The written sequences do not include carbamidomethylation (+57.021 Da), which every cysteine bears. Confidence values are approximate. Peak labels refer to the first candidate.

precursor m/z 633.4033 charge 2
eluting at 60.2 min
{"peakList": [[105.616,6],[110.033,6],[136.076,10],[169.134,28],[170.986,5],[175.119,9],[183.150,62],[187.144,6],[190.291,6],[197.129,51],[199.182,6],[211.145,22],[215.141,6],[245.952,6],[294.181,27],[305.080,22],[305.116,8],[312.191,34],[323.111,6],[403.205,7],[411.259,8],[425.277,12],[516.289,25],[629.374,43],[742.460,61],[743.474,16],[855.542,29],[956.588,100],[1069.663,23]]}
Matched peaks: y1 (175.12); y3 (403.21); y4 (516.29); y5 (629.37); y6 (742.46); y7 (855.54); y8 (956.59); b2 (197.13); b4 (411.26); a2 (169.13); internal PI-CO (183.15); internal IT-CO (187.14); internal PI (211.15); internal IT (215.14); internal PIT-H2O (294.18); internal PIT (312.19); internal PITI (425.28)
Best match: VPITILLINNR (prob. 99%)
PTMs: none
Calculated monoisotopic mass: 1264.7867 Da
Intensity explained: 82%
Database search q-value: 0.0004
Measured neutral mass: 1264.792 Da

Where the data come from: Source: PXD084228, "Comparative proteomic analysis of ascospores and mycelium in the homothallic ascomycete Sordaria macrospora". The material is from Sordaria macrospora. The sample: genotype: wild type; medium: SWG medium. The digestion used trypsin. Note that the data were acquired on Q Exactive HF with HCD fragmentation.